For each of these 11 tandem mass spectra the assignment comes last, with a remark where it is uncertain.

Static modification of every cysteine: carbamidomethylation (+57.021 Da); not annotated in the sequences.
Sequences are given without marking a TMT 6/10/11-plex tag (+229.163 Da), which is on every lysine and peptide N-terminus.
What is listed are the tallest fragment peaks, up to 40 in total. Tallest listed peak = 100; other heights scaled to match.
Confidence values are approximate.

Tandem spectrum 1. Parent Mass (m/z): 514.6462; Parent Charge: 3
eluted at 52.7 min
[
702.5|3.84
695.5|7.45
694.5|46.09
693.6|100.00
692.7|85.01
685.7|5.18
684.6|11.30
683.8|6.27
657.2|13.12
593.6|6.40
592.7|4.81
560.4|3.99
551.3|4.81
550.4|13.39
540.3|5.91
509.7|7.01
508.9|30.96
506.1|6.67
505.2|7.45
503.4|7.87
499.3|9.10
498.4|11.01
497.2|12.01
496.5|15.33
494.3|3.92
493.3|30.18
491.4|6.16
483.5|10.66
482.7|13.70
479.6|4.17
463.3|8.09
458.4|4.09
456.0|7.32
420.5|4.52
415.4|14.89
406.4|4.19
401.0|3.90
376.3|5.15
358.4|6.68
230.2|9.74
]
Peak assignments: 376.3 = y1, 415.4 = b3++, 463.3 = y2, 508.9 = prec-H2O+++, 540.3 = b5++, 550.4 = y3, 551.3 = y3 13C
Candidate peptides:
  KQNYSSK, 0.90
Calculated monoisotopic mass: 1540.9182 Da; Stretches of unproven order: K1-N3

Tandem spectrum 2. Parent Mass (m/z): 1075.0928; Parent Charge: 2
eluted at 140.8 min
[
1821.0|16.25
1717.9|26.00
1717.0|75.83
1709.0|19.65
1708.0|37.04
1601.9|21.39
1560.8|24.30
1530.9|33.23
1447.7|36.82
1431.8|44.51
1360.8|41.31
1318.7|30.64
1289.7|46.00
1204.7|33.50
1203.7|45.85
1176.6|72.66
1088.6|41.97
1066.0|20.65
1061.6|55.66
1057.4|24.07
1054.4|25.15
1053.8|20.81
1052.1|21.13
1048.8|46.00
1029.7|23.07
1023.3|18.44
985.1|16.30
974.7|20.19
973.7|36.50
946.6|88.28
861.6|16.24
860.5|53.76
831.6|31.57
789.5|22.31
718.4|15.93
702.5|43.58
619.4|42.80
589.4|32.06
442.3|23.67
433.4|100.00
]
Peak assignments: 433.4 = y2, 442.3 = b2, 589.4 = b3, 619.4 = y4, 702.5 = b4, 718.4 = y5, 789.5 = y6, 831.6 = b5, 860.5 = y7, 861.6 = y7 13C, 946.6 = b6, 973.7 = y8, 974.7 = y8 13C, 1061.6 = b7, 1066.0 = prec-H2O++, 1088.6 = y9, 1176.6 = b8, 1203.7 = y10, 1204.7 = y10 13C, 1289.7 = b9, 1318.7 = y11, 1360.8 = b10, 1431.8 = b11, 1447.7 = y12, 1530.9 = b12, 1560.8 = y13, 1601.9 = b13, 1708.0 = y14, 1709.0 = y14 13C, 1717.0 = b14, 1717.9 = b14 13C, 1821.0 = y15
Candidate peptides:
  VIFLEDDDIAAVADGK, 0.99
Calculated monoisotopic mass: 2148.1720 Da; Stretches of unproven order: G15-K16

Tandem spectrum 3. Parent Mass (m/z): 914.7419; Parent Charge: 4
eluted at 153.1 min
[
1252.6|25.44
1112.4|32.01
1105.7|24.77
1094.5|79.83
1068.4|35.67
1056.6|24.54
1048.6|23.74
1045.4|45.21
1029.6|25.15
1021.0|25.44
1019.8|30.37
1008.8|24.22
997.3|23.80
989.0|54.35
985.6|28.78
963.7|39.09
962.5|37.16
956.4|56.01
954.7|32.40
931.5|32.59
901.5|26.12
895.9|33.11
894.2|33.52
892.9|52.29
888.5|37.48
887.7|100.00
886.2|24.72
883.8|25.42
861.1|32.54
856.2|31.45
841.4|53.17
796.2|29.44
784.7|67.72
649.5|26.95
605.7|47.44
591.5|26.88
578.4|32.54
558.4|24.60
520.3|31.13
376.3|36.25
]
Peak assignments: 376.3 = y1, 558.4 = b3, 578.4 = y3, 649.5 = y4, 962.5 = y7 or b15++, 1045.4 = y17++
Candidate peptides:
  NLTPVLDNLVQMIQDEESPLQSLSLADSK, 0.60

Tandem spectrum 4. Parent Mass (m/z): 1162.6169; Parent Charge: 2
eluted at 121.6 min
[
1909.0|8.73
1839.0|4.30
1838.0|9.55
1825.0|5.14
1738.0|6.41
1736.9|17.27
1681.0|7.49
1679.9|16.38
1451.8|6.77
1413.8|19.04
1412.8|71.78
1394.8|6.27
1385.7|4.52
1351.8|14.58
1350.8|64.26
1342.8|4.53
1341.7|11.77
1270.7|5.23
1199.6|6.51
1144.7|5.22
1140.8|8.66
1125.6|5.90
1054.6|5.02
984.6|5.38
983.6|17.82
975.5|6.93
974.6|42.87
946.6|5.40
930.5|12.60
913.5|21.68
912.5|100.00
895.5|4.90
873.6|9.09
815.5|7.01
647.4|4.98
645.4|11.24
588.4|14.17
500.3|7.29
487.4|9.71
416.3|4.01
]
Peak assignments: 416.3 = b2, 487.4 = b3, 500.3 = y4, 588.4 = b4, 645.4 = b5, 647.4 = y5, 815.5 = y7, 873.6 = b7, 895.5 = y8-NH3, 912.5 = y8, 913.5 = y8 13C, 946.6 = a8, 974.6 = b8, 975.5 = b8 13C, 983.6 = y9, 984.6 = y9 13C, 1054.6 = y10, 1125.6 = y11, 1199.6 = b10, 1270.7 = b11, 1341.7 = b12, 1342.8 = b12 13C, 1350.8 = y13, 1351.8 = y13 13C, 1394.8 = b13-H2O, 1412.8 = b13, 1413.8 = b13 13C, 1451.8 = y14, 1679.9 = y16, 1681.0 = y16 13C, 1736.9 = y17, 1738.0 = y17 13C, 1825.0 = b17, 1838.0 = y18, 1839.0 = y18 13C, 1909.0 = y19
Candidate peptides:
  SVATGPMTPQAAAPPAFPEVR, 0.99
Calculated monoisotopic mass: 2323.2197 Da; Stretches of unproven order: S1-V2, P6-M7, P9-Q10, P15-A16, P18-R21

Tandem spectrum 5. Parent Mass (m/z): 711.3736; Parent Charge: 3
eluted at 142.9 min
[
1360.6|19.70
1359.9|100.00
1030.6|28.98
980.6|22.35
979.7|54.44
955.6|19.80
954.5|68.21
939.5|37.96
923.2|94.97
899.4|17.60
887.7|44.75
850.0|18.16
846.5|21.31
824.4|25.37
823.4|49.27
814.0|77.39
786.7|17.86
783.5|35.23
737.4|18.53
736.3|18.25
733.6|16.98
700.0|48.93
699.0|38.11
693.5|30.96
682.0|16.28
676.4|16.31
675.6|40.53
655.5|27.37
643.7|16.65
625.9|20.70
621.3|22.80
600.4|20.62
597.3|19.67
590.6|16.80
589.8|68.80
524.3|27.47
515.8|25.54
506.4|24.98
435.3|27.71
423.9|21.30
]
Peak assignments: 506.4 = y4, 524.3 = b3-H2O, 597.3 = b8++, 625.9 = b9++, 675.6 = b10++, 682.0 = y11++, 783.5 = y6, 814.0 = b12++, 887.7 = b13++, 899.4 = b6, 923.2 = b14++, 939.5 = y8, 979.7 = b15++, 1030.6 = b7
Candidate peptides:
  IAQDLEMYGVNYFAIR, 0.90
Calculated monoisotopic mass: 2131.0975 Da; Stretches of unproven order: I1-L5, N11-Y12

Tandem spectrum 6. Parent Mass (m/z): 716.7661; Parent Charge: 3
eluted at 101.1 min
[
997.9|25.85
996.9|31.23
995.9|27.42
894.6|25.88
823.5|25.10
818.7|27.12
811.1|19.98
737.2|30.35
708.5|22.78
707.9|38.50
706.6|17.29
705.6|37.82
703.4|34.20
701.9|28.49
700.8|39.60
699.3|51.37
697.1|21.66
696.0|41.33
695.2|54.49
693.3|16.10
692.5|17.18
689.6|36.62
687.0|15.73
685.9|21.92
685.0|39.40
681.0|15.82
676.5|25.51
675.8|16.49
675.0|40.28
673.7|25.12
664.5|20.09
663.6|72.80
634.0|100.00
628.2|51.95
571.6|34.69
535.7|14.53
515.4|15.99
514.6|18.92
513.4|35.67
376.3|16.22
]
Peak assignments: 376.3 = y1, 513.4 = y2, 571.6 = b6++, 628.2 = b7++, 663.6 = b8++, 673.7 = y9++, 676.5 = y3, 737.2 = b9++, 818.7 = b10++, 823.5 = y4, 894.6 = y5
Candidate peptides:
  SKEPQLIAFYHK, 0.99
Calculated monoisotopic mass: 2147.2711 Da; Stretches of unproven order: S1-E3, P4-L6

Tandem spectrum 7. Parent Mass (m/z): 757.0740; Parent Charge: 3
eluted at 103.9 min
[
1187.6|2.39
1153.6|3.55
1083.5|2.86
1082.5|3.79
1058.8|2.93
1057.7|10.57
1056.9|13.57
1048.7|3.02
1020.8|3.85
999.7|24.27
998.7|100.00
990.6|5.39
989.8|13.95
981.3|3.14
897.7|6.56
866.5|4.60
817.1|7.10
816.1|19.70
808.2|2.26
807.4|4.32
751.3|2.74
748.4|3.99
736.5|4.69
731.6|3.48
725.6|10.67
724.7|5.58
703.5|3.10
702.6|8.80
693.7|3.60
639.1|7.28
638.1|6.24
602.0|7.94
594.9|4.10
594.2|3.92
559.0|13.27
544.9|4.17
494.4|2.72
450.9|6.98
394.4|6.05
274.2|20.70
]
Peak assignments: 274.2 = y2, 394.4 = b3++, 450.9 = b4++, 494.4 = b5++, 559.0 = b6++, 638.1 = b8++, 702.6 = b9++, 816.1 = b11++, 866.5 = y7, 897.7 = b12++, 989.8 = b14-H2O++, 998.7 = b14++, 1082.5 = y9, 1083.5 = y9 13C, 1153.6 = y10, 1187.6 = b7
Candidate peptides:
  AKEISEASENIYSDVR, 0.99
Calculated monoisotopic mass: 2268.2003 Da; Stretches of unproven order: A1-E3, N10-I11, S13-D14, V15-R16

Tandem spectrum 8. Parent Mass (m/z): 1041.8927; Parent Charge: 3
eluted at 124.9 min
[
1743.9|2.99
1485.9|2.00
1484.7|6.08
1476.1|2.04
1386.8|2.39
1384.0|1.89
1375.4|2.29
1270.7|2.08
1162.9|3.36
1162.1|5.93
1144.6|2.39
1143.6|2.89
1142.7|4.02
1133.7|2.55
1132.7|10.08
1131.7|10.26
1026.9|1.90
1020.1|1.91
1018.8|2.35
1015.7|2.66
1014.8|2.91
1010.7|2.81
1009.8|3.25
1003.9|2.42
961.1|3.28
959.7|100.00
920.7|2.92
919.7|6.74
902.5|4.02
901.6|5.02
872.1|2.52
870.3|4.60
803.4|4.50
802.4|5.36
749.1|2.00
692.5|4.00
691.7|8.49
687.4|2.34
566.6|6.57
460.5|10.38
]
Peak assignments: 460.5 = y4++, 566.6 = y6++, 687.4 = b4, 691.7 = y8++, 802.4 = b5, 872.1 = b13++, 901.6 = b6, 919.7 = y4, 920.7 = y4 13C, 1014.8 = b7, 1131.7 = y6, 1142.7 = b8, 1143.6 = b8 13C, 1270.7 = b9
Candidate peptides:
  ESQIDVLQQDELDSYPDSVKK, 0.99
Calculated monoisotopic mass: 3122.6592 Da; Stretches of unproven order: E1-I4, D10-D13, S14-Y15, P16-D17, S18-K21

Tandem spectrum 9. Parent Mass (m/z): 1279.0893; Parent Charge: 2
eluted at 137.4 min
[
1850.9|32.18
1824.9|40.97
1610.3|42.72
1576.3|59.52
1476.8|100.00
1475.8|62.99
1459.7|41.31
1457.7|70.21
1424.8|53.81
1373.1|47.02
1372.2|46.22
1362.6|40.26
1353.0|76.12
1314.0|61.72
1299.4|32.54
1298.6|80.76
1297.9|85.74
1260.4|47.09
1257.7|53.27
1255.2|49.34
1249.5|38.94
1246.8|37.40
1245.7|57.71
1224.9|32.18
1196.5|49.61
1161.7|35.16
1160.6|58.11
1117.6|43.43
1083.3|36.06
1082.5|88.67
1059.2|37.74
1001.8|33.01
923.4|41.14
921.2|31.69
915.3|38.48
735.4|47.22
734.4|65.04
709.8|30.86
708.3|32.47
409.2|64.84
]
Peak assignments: 409.2 = y3, 708.3 = b4, 734.4 = y6, 1082.5 = y9, 1160.6 = b8, 1161.7 = b8 13C, 1362.6 = b10, 1475.8 = b11
Candidate peptides:
  NNSYTSYTMAICGMPLDSFR, 0.90
Calculated monoisotopic mass: 2556.1650 Da; Stretches of unproven order: N1-Y4, T5-T8, M9-A10, C12-M14, P15-D17, S18-R20

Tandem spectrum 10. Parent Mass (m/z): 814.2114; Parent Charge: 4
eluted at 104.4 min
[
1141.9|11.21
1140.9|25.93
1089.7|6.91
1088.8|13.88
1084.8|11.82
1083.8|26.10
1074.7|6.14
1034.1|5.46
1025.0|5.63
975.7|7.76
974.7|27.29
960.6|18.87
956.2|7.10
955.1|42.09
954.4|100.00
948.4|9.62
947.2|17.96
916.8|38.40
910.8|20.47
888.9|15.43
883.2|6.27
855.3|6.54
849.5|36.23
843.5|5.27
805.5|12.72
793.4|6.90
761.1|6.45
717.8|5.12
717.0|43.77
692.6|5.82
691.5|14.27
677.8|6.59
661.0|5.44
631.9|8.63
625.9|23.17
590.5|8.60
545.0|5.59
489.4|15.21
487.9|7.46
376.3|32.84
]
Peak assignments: 376.3 = y1, 487.9 = y7++, 489.4 = y2, 590.5 = y3, 691.5 = y4, 692.6 = y4 13C, 947.2 = b14++, 974.7 = y7, 975.7 = y7 13C, 1034.1 = b16++, 1083.8 = y19++ or b17++, 1088.8 = y8 or b6, 1140.9 = b18++
Candidate peptides:
  GKTPVFQSSQTSSVSSVNPSVTTIK, 0.90
Calculated monoisotopic mass: 3252.8174 Da; Stretches of unproven order: G1-V14, V17-N18, P19-V21

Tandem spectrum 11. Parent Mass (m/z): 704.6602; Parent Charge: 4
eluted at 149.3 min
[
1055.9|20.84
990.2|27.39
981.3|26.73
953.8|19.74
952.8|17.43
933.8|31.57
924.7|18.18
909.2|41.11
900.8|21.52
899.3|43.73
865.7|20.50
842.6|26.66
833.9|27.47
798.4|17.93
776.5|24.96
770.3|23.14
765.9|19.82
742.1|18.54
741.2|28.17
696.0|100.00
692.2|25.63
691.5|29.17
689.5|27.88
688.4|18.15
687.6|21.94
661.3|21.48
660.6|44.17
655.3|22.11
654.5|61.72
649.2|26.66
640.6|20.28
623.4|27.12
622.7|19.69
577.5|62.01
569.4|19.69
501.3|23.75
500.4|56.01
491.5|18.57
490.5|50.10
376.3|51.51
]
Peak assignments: 376.3 = y1, 490.5 = y2, 491.5 = y2 13C, 500.4 = b8++, 569.4 = b3, 577.5 = y3, 640.6 = b4, 649.2 = b11-H2O++, 687.6 = y10++, 689.5 = y4-NH3, 798.4 = b6, 842.6 = b14++, 865.7 = y13++, 899.3 = b15++, 909.2 = y14++, 933.8 = b16-H2O++, 952.8 = y15++, 990.2 = b17-H2O++, 1055.9 = b18++
Candidate peptides:
  LLIAGTNSSDLQQILSLLESNK, 0.99
Calculated monoisotopic mass: 2814.6108 Da; Stretches of unproven order: L1-I3, G5-T6, D10-Q12, Q13-I14, S16-L18

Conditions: The biological source of the sample is Homo sapiens. Proteins were digested with trypsin. The fragmentation method was CID, and the measurements were made on Orbitrap Fusion. Fragments were measured at unit resolution, so match them within 0.5 m/z.